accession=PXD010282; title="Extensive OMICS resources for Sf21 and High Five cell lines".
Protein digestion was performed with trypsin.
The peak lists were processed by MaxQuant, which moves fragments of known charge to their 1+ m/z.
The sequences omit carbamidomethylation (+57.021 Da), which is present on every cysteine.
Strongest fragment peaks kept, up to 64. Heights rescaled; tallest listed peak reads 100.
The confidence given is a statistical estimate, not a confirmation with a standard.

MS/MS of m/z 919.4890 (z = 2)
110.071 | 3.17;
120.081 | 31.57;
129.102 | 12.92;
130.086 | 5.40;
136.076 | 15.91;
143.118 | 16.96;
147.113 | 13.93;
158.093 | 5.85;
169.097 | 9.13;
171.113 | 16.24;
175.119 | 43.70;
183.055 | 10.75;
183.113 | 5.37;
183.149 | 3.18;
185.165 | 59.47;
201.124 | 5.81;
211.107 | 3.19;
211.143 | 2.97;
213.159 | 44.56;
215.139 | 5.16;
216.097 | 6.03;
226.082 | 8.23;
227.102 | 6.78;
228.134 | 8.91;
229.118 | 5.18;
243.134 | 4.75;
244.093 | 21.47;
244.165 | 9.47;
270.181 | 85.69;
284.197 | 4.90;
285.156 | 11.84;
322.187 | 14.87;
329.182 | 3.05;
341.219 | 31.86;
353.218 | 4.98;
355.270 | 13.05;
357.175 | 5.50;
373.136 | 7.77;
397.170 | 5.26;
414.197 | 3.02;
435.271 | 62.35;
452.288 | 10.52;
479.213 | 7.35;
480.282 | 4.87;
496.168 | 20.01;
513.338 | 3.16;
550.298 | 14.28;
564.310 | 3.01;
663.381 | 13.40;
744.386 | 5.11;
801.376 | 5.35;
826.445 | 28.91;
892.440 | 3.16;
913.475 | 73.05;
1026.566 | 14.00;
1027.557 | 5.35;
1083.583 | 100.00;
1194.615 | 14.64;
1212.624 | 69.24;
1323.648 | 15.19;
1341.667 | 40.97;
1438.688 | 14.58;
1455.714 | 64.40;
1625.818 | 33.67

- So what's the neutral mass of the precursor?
  From (m/z − 1.00728) × 2 we get 1836.963 Da.

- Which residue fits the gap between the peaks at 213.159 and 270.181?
  The observed gap, 57.022, agrees with the residue mass of glycine (G), 57.021.

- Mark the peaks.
  imm. F 120.081, imm. Y 136.076, LG-CO internal 143.118, y1-NH3 158.093, LG internal 171.113, y1 175.119, LS-H2O internal 183.113, a2 185.165, LS internal 201.124, b2 213.159, NE-CO internal 216.097, NE-H2O internal 226.082, LN internal 228.134, LD internal 229.118, NE internal 244.093, b3 270.181, LGL internal 284.197, GLN internal 285.156, y2 322.187, LNE internal 357.175, NEE internal 373.136, GLNE internal 414.197, y3 435.271, SYLD internal 479.213, b5-NH3 480.282, y4 550.298, y5 663.381, y6 826.445, y7 913.475, y8 1026.566, y9 1083.583, y10-H2O 1194.615, y10 1212.624, y11-H2O 1323.648, y11 1341.667, y12-NH3 1438.688, y12 1455.714, y14 1625.818

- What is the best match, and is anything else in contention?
  VLGLNEEGLSYLDLFR
Probability correct: 99%
Also possible: nothing close

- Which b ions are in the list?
  b2 and b3.

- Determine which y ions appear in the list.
  y1, y2, y3, y4, y5, y6, y7, y8, y9, y10, y11, y12 and y14.

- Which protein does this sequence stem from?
  WASH complex subunit 4 (LOC118281594, A0A9R0EB23, Spodoptera frugiperda), residues 858 to 873; the same sequence is also encoded elsewhere (other genes: 1).